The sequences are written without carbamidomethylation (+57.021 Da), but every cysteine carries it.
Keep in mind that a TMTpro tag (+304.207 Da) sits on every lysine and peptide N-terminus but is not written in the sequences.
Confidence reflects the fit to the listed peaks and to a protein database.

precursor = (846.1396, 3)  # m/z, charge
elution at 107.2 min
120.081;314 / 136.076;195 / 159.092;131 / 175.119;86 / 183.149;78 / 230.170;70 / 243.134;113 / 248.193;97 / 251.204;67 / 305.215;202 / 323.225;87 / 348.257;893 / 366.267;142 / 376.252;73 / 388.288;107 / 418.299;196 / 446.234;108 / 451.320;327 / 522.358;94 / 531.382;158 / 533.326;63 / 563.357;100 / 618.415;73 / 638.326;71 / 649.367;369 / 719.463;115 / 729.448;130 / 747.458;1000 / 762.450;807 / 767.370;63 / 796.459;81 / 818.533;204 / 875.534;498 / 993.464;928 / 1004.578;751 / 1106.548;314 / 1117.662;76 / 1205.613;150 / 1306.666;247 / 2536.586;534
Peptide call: CLALLELLTVLPEEFQTSR
Probability correct: 0.95
PTMs: only the fixed ones
Chemical formula: C108[13C]7H191N25[15N]2O34S
Error: +1.1 ppm
Share of listed intensity explained: 49%
Backbone bonds with an ion: 12 of 18
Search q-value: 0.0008
Protein match: Importin-13 (Ipo13, Q9JM04)
Organism: Rattus norvegicus
Order not fixed by the main ion series: C1-A3, P12-E13, F15-S18
Peaks accounted for: 175.119 (y1); 638.326 (y5); 767.370 (y6); 993.464 (y8); 1106.548 (y9); 1205.613 (y10); 1306.666 (y11); 649.367 (b3); 762.450 (b4); 875.534 (b5); 1004.578 (b6); 1117.662 (b7); 243.134 (int LE); 120.081 (F immonium); 305.215 (whole tag)

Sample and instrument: Sample organism: Rattus norvegicus. Recorded for this sample: material: hippocampus; time: aged (70 weeks old at start); tmt mix: ethanol gavage and water gavage rats; fraction: 5. The digesting enzyme was trypsin. Instrument for these spectra: Q Exactive HF.